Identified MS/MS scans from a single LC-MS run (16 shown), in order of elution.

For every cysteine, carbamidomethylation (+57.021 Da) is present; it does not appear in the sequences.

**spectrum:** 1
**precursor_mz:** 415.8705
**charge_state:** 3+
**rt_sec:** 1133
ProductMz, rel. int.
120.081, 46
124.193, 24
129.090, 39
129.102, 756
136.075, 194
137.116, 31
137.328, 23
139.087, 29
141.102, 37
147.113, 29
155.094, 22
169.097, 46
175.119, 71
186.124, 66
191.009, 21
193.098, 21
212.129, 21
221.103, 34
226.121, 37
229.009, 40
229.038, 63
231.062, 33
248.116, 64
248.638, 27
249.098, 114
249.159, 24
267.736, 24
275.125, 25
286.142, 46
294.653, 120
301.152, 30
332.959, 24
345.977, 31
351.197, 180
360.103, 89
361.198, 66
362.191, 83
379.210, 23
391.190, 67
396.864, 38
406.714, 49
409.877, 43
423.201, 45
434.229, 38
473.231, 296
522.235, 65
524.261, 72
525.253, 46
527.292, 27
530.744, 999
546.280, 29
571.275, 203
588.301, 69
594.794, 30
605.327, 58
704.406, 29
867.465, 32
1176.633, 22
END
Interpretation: GKDDEIPCRR
Assignment confidence: confident, 99%
PTMs: only the fixed ones
Theoretical neutral mass: 1244.5932 Da
Cleavages seen: 6 of 9
Source protein: Disks large-associated protein 1 (DLGAP1, O14490)
Precursor neutral mass: 1244.590 Da
Order taken from the database: D4-E5, P7-R9
Ions assigned:
y_8 2+	530.74
y_7 2+	473.23
y_4-NH3	571.28
y_5 2+	351.20
y_4 2+	294.65
int(DDE)	360.10
y_1	175.12
y_4	588.30
b_2	186.12
y_8-NH3 2+	522.24
y_6-H2O 2+	406.71
b_2-NH3	169.10
y_4-NH3 2+	286.14
y_9 3+	396.86
int(DD)	231.06
y_9 2+	594.79
b_3	301.15

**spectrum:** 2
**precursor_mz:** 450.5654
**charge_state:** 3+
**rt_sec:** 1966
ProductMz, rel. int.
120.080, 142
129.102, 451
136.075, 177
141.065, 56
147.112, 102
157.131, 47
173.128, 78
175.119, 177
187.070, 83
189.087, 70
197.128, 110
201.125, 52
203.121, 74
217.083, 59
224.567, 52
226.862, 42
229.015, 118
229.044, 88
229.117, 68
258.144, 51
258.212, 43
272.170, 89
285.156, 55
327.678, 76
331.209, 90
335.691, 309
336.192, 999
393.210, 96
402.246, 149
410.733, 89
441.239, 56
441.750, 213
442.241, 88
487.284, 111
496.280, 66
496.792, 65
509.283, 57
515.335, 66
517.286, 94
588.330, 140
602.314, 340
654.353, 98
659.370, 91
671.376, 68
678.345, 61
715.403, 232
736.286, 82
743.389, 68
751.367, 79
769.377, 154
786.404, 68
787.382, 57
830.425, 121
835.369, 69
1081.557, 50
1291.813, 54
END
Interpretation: KTCGSSDVLAGVR
Assignment confidence: fairly confident, 90%
PTMs: only the fixed ones
Theoretical neutral mass: 1348.6769 Da
Cleavages seen: 5 of 12
Source protein: Diacylglycerol kinase theta (DGKQ, P52824)
Precursor neutral mass: 1348.674 Da
Order taken from the database: K1-D7, G11-V12
Ions assigned:
y_1	175.12
y_4	402.25
y_3	331.21
b_7	736.29
b_8	835.37
y_5	515.34

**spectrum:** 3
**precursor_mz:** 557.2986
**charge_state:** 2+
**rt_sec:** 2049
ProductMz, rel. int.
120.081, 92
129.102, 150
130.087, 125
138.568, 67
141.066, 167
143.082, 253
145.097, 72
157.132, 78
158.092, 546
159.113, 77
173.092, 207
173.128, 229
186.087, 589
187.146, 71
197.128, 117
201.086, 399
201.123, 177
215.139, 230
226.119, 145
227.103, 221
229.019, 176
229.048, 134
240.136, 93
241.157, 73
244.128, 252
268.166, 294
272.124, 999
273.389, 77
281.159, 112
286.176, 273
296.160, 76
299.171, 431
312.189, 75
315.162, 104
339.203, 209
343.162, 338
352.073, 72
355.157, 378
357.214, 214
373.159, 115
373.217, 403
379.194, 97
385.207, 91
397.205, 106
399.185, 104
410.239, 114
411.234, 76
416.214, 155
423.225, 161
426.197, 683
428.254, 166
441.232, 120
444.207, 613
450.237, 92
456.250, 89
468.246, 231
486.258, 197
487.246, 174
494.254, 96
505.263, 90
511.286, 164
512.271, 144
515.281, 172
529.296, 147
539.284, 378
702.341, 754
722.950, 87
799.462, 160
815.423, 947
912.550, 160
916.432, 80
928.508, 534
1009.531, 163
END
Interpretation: NALLSQNPEK
Assignment confidence: fairly confident, 90%
PTMs: none
Theoretical neutral mass: 1112.5826 Da
Cleavages seen: 4 of 9
Source protein: 55 kDa erythrocyte membrane protein (MPP1, Q00013)
Precursor neutral mass: 1112.583 Da
Order taken from the database: N1-A2, S5-Q6, N7-K10
Ions assigned:
y_7	815.42
y_6	702.34
b_2	186.09
a_2	158.09
y_8	928.51
b_3	299.17
y_6-NH3 2+	343.16
y_4	487.25
y_1-H2O	129.10
y_1-NH3	130.09
b_3-H2O	281.16

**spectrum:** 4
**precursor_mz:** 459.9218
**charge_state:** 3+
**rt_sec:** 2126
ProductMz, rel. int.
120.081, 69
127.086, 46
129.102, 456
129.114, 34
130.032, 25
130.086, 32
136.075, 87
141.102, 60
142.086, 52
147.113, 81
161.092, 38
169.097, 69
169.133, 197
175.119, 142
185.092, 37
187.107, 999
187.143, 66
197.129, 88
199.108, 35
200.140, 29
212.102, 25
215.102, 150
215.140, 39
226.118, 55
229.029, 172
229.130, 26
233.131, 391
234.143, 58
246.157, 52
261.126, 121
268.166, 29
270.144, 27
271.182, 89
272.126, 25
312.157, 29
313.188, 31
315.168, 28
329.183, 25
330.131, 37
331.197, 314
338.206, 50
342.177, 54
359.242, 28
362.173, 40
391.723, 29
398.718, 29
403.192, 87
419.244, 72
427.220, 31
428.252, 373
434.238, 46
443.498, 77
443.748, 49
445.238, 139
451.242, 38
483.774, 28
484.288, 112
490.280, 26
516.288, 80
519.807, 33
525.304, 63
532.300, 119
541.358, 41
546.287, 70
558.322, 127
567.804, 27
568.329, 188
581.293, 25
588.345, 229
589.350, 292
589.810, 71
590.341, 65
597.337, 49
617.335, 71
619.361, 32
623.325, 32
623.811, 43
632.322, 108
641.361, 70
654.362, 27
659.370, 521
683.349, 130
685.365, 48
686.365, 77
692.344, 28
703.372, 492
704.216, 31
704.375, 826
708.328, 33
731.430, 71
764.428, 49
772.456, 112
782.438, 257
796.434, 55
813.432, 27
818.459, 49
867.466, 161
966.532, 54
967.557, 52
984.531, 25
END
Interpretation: AKDPVALHELER
Assignment confidence: fairly confident, 90%
PTMs: none
Theoretical neutral mass: 1376.7412 Da
Cleavages seen: 8 of 11
Source protein: Calmodulin-regulated spectrin-associated protein 1 (CAMSAP1, Q5T5Y3)
Precursor neutral mass: 1376.744 Da
Order taken from the database: A1-K2, E9-E11
Ions assigned:
y_7	867.47
y_1	175.12
y_5	683.35
y_9 2+	532.30
y_10 2+	589.81
y_4	546.29
y_6	796.43
y_5 2+	342.18
y_8	966.53
y_7 2+	434.24
imm R	129.11
y_6 2+	398.72
b_2	200.14
y_8 2+	483.77
b_3	315.17
y_10-NH3 2+	581.29
Probably co-isolated: M(ox)LTINPSK [z=2] - y_1 147.11, y_2 234.14, b_2 261.13, y_3 331.20, b_3 362.17, y_4 445.24, y_5 558.32, y_6 659.37, y_7 772.46

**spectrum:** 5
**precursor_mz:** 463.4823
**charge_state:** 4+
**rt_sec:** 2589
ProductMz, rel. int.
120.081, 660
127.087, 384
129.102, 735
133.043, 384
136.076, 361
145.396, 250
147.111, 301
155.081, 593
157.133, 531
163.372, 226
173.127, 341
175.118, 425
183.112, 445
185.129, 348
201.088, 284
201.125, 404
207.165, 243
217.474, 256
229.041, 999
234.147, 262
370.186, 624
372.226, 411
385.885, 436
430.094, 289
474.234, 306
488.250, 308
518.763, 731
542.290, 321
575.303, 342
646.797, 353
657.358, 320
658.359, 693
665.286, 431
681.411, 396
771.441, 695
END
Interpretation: LAEVECLAESHQHLSK
Assignment confidence: fairly confident, 90%
PTMs: only the fixed ones
Theoretical neutral mass: 1849.8992 Da
Cleavages seen: 6 of 15
Source protein: Chromodomain-helicase-DNA-binding protein 5 (CHD5, Q8TDI0)
Precursor neutral mass: 1849.900 Da
Order taken from the database: L1-A2, E3-E5, A8-L14
Ions assigned:
y_1-H2O	129.10
y_9 2+	518.76
a_2	157.13
imm C(cam)	133.04
y_11-NH3 2+	646.80
b_2	185.13
y_10 2+	575.30
b_5	542.29
y_8-H2O 2+	474.23
y_1	147.11
y_2	234.15

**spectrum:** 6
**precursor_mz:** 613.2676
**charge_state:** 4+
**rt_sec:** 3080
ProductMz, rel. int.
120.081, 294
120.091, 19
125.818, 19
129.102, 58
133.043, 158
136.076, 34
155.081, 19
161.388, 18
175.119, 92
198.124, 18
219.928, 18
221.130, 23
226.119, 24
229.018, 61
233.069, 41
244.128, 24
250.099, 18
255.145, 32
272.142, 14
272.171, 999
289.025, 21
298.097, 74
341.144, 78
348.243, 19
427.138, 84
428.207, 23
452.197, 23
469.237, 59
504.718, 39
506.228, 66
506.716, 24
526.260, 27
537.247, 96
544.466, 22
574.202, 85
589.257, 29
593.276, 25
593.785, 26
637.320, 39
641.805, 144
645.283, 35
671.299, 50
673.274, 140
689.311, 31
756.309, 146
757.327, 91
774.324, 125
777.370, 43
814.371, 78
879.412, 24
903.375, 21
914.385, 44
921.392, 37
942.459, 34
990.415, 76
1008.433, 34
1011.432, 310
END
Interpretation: CHEFVTFSCPGADKGPASDDPR
Assignment confidence: confident, 99%
PTMs: only the fixed ones
Theoretical neutral mass: 2449.0427 Da
Cleavages seen: 14 of 21
Source protein: Protein kinase C beta type (PRKCB, P05771)
Precursor neutral mass: 2449.041 Da
Order taken from the database: C1-H2, G11-D13, G15-A17, S18-D20
Ions assigned:
y_2	272.17
imm F	120.08
a_1	133.04
b_6-H2O	756.31
y_13 2+	641.81
b_5	673.27
b_6	774.32
y_1	175.12
b_4	574.20
b_3	427.14
y_8	814.37
int(PGAD)	341.14
b_8-H2O	990.42
b_2	298.10
int(PGADK)	469.24
b_8 2+	504.72
b_7	921.39
a_5	645.28
y_9	942.46
b_8	1008.43
y_2-NH3	255.15
y_5	589.26
int(PGADKG)	526.26
y_12 2+	593.28
int(PGA)	226.12
int(DK)	244.13
b_7-H2O 2+	452.20
y_13 3+	428.21
b_7-H2O	903.38
int(PG)	155.08

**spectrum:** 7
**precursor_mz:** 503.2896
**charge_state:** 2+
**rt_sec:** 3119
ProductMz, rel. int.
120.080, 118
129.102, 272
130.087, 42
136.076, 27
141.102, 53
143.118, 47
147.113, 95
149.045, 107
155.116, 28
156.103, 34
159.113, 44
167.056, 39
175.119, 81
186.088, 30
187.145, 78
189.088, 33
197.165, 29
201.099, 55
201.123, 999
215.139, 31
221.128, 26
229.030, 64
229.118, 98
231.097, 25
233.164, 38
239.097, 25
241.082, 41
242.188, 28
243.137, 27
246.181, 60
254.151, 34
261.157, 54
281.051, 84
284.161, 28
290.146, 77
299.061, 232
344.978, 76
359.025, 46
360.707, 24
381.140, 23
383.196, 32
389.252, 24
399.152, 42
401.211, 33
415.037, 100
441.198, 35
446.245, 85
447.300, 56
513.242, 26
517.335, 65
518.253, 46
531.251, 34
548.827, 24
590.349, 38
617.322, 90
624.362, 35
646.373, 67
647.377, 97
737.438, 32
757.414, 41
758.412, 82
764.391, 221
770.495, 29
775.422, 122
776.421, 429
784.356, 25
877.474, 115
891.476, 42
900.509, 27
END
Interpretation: KLFVLDDR
Assignment confidence: fairly confident, 90%
PTMs: none
Theoretical neutral mass: 1004.5655 Da
Cleavages seen: 6 of 7
Source protein: Alpha-tubulin N-acetyltransferase 1 (ATAT1, Q5SQI0)
Precursor neutral mass: 1004.565 Da
Order taken from the database: L5-D6
Ions assigned:
y_6	764.39
imm F	120.08
y_7	877.47
y_5	617.32
y_1	175.12
y_2	290.15
y_4	518.25
b_2	242.19
b_3	389.25

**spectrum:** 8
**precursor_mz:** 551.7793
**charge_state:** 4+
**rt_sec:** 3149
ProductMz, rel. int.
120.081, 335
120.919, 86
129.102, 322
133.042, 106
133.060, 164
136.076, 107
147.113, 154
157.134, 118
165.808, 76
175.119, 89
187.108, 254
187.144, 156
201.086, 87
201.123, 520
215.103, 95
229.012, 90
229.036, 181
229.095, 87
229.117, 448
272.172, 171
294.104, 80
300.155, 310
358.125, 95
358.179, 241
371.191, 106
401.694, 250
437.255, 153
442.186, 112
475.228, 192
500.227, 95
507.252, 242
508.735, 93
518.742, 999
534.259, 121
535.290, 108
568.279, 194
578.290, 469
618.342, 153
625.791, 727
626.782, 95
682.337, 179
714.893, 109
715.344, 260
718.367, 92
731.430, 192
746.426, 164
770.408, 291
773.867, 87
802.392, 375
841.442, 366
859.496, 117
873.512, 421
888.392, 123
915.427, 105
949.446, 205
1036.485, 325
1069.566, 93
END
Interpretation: LKAQEAEALDVSFSHASSSAR
Assignment confidence: confident, 99%
PTMs: none
Theoretical neutral mass: 2203.0869 Da
Cleavages seen: 11 of 20
Source protein: Protein piccolo (PCLO, Q9Y6V0)
Precursor neutral mass: 2203.088 Da
Order taken from the database: L1-E7, S17-A20
Ions assigned:
y_10 2+	518.74
y_12 2+	625.79
y_6	578.29
y_8	802.39
b_8	841.44
imm F	120.08
y_10	1036.49
b_7	770.41
y_7	715.34
int(VS)	187.11
y_8 2+	401.69
y_5	507.25
y_7 2+	358.18
y_9	949.45
y_11 2+	568.28
y_9 2+	475.23
y_13 2+	682.34
b_10 2+	535.29
int(DV)	215.10
b_10	1069.57
y_1	175.12
int(EA)	201.09
y_15-NH3 2+	773.87
Probably co-isolated: DLAALEDKVK [z=2] - y_1 147.11, b_2 229.12, b_3 300.16, b_4 371.19, y_5 618.34, y_6 731.43

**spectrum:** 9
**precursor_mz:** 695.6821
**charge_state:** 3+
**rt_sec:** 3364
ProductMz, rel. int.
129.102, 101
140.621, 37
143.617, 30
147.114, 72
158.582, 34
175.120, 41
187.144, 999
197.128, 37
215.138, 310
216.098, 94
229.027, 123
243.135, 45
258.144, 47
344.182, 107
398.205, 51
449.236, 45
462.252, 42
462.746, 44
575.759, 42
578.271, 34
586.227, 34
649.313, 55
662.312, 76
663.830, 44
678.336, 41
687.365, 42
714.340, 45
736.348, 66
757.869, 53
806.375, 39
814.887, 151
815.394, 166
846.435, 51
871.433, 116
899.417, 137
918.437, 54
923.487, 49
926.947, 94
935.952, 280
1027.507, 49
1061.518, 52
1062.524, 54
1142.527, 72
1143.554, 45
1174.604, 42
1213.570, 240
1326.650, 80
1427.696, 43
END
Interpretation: TIELNSTIADKYSAESSQK
Assignment confidence: confident, 99%
PTMs: none
Theoretical neutral mass: 2084.0273 Da
Cleavages seen: 15 of 18
Source protein: Protein piccolo (PCLO, Q9Y6V0)
Precursor neutral mass: 2084.024 Da
Order taken from the database: T1-I2, S16-Q18
Ions assigned:
a_2	187.14
b_2	215.14
y_17 2+	935.95
y_11	1213.57
y_15 2+ M+1	815.39
y_15 2+	814.89
y_8	899.42
y_16 2+	871.43
b_3	344.18
y_1-H2O	129.10
int(SQ)	216.10
y_17-H2O 2+	926.95
y_12	1326.65
y_1	147.11
y_10	1142.53
y_7	736.35
y_6	649.31
y_14 2+	757.87
y_9	1027.51
y_2-NH3	258.14
y_4	449.24
int(IE)	243.14
y_12 2+	663.83
y_13	1427.70
y_15-NH3 2+	806.38
b_2-H2O	197.13
y_5	578.27

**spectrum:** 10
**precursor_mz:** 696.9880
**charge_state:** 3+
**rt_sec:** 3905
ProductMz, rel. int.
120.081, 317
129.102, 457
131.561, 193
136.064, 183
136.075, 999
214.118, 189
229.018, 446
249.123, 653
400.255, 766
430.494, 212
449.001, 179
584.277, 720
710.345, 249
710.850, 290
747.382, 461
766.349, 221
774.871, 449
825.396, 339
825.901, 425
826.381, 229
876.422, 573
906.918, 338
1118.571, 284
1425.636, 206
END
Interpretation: EFYTESDVNKEGLECLR
Assignment confidence: fairly confident, 90%
PTMs: only the fixed ones
Theoretical neutral mass: 2087.9470 Da
Cleavages seen: 7 of 16
Source protein: Adenylate cyclase type 2 (ADCY2, Q08462)
Precursor neutral mass: 2087.942 Da
Order taken from the database: E1-F2, S6-V8, N9-K10, G12-R17
Ions assigned:
imm Y	136.08
a_2	249.12
y_7	876.42
y_6	747.38
y_13 2+	774.87
y_14 2+ M+1	825.90
y_14 2+	825.40
y_15 2+	906.92
imm F	120.08
y_12 2+ M+1	710.85
y_9	1118.57
y_12 2+	710.35
y_13-NH3 2+	766.35
int(VN)	214.12

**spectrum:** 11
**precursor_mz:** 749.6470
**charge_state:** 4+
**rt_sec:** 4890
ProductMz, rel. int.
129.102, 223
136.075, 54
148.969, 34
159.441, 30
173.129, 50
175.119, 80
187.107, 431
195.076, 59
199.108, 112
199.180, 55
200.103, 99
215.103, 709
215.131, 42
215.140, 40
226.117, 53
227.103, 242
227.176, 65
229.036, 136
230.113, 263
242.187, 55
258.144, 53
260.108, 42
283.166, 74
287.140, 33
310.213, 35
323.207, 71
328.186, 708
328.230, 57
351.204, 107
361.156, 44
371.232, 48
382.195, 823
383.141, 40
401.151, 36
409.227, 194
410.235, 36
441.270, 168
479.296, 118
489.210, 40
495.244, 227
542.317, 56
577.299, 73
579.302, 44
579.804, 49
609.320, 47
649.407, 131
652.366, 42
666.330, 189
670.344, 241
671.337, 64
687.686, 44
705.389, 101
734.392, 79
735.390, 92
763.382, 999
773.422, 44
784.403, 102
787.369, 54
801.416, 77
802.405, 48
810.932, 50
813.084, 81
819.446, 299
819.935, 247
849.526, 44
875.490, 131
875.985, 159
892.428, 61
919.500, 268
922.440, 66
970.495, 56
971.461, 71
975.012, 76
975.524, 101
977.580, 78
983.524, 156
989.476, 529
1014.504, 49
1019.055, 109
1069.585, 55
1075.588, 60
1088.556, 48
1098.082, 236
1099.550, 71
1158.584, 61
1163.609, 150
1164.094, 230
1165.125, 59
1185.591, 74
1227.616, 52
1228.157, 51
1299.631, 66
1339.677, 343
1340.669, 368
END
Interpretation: DVLITQMGTAQSIGLKPGPVPEPGAEPHR
Assignment confidence: confident, 99%
PTMs: none
Theoretical neutral mass: 2994.5597 Da
Cleavages seen: 23 of 28
Source protein: Protein bassoon (BSN, Q9UPA5)
Precursor neutral mass: 2994.559 Da
Order taken from the database: D1-V2, G14-L15, P17-G18, A25-E26, P27-H28
Ions assigned:
y_7	763.38
y_7 2+	382.20
b_2	215.10
b_3	328.19
y_9	989.48
a_2	187.11
b_13-H2O	1340.67
y_13	1339.68
y_16 2+	819.45
y_18 2+	919.50
int(TQ)	230.11
b_16-H2O 2+	819.94
int(PE)	227.10
y_13 2+	670.34
y_22 2+	1098.08
y_9 2+	495.24
y_3	409.23
y_6	666.33
b_4	441.27
y_17 2+	875.99
y_19 2+	983.52
y_23 2+	1163.61
int(PE-CO)	199.11
y_20 2+	1019.06
int(PGPV)	351.20
b_7-NH3	784.40
int(AQ)	200.10
y_1	175.12
y_14 2+	734.39
b_7	801.42
y_19-NH3 2+	975.01
y_11	1185.59
int(PGPVPE)	577.30
y_9-H2O	971.46
int(LI)	227.18
y_8	892.43
b_11	1158.58
b_5	542.32
y_21 2+	1069.59
int(LK)	242.19
int(LI-CO)	199.18
int(SIG)	258.14
int(PGA)	226.12
y_24 2+	1227.62
y_16-NH3 2+	810.93
int(SIGL)	371.23
y_10	1088.56
y_5	609.32
a_7	773.42
int(TQM)	361.16
b_6-H2O	652.37
int(QM)	260.11
int(IT)	215.14

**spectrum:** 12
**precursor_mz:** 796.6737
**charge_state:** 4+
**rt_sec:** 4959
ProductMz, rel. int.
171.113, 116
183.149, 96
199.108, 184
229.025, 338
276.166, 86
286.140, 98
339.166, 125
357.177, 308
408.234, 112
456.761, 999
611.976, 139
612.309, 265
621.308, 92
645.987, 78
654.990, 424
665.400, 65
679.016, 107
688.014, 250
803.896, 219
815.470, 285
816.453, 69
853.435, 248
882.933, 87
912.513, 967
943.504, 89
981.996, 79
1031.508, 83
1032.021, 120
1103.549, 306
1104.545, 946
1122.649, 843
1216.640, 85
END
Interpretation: TPSAPQSAESTGPKPLFHEVPIPPVITETR
Assignment confidence: fairly confident, 90%
PTMs: none
Theoretical neutral mass: 3182.6612 Da
Cleavages seen: 9 of 29
Source protein: Ankyrin-3 (ANK3, Q12955)
Precursor neutral mass: 3182.666 Da
Order taken from the database: T1-P2, P5-H18, P21-I22, P24-E28, T29-R30
Ions assigned:
y_8 2+	456.76
y_8	912.51
y_10	1122.65
b_19 3+	654.99
b_4	357.18
y_7	815.47
b_18 3+ M+1	612.31
b_20 3+	688.01
b_2	199.11
b_18 3+	611.98
b_4-H2O	339.17
a_2	171.11
y_7 2+	408.23
b_3	286.14
y_2	276.17
b_20 2+	1031.51

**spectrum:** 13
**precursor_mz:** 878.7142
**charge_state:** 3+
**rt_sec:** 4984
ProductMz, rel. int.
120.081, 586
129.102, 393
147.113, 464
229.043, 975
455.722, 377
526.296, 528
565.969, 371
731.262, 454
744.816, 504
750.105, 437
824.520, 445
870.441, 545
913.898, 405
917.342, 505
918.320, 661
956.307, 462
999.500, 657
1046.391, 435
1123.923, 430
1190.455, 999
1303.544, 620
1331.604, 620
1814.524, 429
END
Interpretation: KPDCDDWESGLNAM(ox)ECALHLEK
Assignment confidence: fairly confident, 90%
PTMs: oxidation on M14
Theoretical neutral mass: 2633.1196 Da
Cleavages seen: 10 of 21
Source protein: Ferritin heavy chain (FTH1, P02794)
Precursor neutral mass: 2633.121 Da
Order taken from the database: K1-D6, S9-G10, N12-A13, C16-L18, H19-E21
Ions assigned:
b_10	1190.46
y_8	999.50
y_11	1331.60
b_11	1303.54
y_7	870.44
y_4	526.30
b_7	917.34
b_13 2+	744.82
y_1	147.11
b_6	731.26
b_8	1046.39
y_1-H2O	129.10

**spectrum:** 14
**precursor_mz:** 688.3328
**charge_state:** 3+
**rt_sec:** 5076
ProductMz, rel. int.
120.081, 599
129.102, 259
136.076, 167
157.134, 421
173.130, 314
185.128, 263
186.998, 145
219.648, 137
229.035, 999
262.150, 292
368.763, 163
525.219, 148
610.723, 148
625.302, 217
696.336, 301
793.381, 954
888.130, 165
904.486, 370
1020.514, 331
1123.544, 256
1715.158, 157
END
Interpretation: LALEKYEEM(ox)FPAFTDSR
Assignment confidence: fairly confident, 90%
PTMs: oxidation on M9
Theoretical neutral mass: 2061.9717 Da
Cleavages seen: 6 of 16
Source protein: Beta-soluble NSF attachment protein (NAPB, Q9H115)
Precursor neutral mass: 2061.977 Da
Order taken from the database: L1-A2, L3-M9, F13-D15, S16-R17
Ions assigned:
y_7	793.38
imm F	120.08
a_2	157.13
y_6	696.34
y_2	262.15
b_2	185.13
b_9	1123.54
y_5	625.30
imm Y	136.08

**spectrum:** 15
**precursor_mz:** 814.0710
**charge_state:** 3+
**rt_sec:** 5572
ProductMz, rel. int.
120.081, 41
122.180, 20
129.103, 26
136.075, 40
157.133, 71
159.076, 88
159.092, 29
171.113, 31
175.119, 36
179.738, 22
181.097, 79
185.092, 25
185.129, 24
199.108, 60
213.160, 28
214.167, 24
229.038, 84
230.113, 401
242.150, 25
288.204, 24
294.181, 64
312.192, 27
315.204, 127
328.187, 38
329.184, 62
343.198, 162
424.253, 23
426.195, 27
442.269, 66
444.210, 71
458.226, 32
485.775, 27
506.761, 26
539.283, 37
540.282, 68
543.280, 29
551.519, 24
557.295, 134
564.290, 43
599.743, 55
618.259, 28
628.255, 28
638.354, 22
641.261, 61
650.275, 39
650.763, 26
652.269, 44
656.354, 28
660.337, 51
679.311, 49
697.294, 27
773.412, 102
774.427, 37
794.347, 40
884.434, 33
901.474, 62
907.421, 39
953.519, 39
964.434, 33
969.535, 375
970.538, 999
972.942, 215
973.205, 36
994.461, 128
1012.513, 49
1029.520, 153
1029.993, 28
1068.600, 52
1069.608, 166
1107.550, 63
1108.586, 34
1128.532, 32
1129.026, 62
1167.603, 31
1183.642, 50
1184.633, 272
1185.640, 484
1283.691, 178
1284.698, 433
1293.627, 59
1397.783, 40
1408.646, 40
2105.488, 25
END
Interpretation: ALPTLPSSQHDWLSLDDNQFR
Assignment confidence: fairly confident, 90%
PTMs: none
Theoretical neutral mass: 2439.1819 Da
Cleavages seen: 11 of 20
Source protein: Calmodulin-binding transcription activator 1 (CAMTA1, Q9Y6Y1)
Precursor neutral mass: 2439.191 Da
Order taken from the database: A1-L2, P3-L5, P6-H10, N18-F20
Ions assigned:
y_16 2+	972.94
y_8	994.46
a_2	157.13
y_9	1107.55
y_19 2+ M+1	1129.03
y_10	1293.63
y_5	679.31
y_4	564.29
imm F	120.08
y_11	1408.65
y_6	794.35
y_7	907.42
y_1	175.12
y_16-NH3 2+	964.43
y_19 2+	1128.53
imm W	159.09
b_2	185.13
Probably co-isolated: TGAIVDVPVGEELLGR [z=2] - b_2 159.08, b_3 230.11, b_4 343.20, b_5 442.27, b_6 557.30, y_7 773.41, y_9 969.54, y_10 1068.60

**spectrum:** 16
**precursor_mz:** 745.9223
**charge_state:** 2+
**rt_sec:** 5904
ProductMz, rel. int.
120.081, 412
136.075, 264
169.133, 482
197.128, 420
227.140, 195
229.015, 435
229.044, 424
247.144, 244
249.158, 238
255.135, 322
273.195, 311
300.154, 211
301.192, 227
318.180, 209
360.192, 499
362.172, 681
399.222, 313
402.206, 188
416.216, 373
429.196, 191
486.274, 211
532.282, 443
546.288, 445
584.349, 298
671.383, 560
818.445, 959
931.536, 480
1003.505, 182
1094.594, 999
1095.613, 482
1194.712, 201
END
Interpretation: SLPVYIFSGAPLAR
Assignment confidence: fairly confident, 90%
PTMs: none
Theoretical neutral mass: 1489.8293 Da
Cleavages seen: 5 of 13
Source protein: SLIT and NTRK-like protein 4 (SLITRK4, Q8IW52)
Precursor neutral mass: 1489.830 Da
Order taken from the database: S1-V4, G9-R14
Ions assigned:
y_10	1094.59
y_8	818.45
y_7	671.38
int(PVY)	360.19
y_9	931.54
imm F	120.08
y_6	584.35
imm Y	136.08

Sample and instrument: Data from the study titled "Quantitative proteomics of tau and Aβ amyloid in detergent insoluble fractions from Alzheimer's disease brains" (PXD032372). Biological source: Homo sapiens. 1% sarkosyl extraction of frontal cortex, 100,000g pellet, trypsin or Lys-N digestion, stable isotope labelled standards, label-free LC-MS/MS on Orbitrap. Recorded for this sample: material: frontal cortex; clinical group: Alzheimer's disease. The protease used was trypsin. Spectra from Orbitrap Eclipse, fragmentation method HCD.